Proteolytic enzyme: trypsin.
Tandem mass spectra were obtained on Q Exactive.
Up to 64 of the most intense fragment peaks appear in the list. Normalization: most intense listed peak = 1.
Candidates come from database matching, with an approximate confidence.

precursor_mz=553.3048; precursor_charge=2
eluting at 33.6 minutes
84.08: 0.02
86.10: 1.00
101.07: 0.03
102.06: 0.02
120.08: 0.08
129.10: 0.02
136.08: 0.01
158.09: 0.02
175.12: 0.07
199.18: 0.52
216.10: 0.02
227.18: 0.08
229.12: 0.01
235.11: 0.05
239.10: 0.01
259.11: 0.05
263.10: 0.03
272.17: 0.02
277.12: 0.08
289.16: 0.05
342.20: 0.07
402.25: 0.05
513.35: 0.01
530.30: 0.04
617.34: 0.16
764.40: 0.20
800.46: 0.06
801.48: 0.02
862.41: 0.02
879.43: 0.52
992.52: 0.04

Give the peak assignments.
y1 175.12
y3 289.16
y4 402.25
y5 530.30
y6 617.34
y7 764.40
y8 879.43
y9 992.52
b2 227.18
b3 342.20
y1-NH3 158.09
y8-NH3 862.41
a2 199.18
internal SQ 216.10
internal ID 229.12
internal FS 235.11
internal DF 263.10
L/I immonium 86.10
Q immonium 101.07
F immonium 120.08

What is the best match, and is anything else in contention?
LIDFSQLGGR
Certainty: 0.99
Competing matches: n/a

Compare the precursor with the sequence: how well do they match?
The calculated m/z is 553.3037, so the error is +2.1 ppm.

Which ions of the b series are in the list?
b2 and b3.

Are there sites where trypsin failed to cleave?
Count: 0.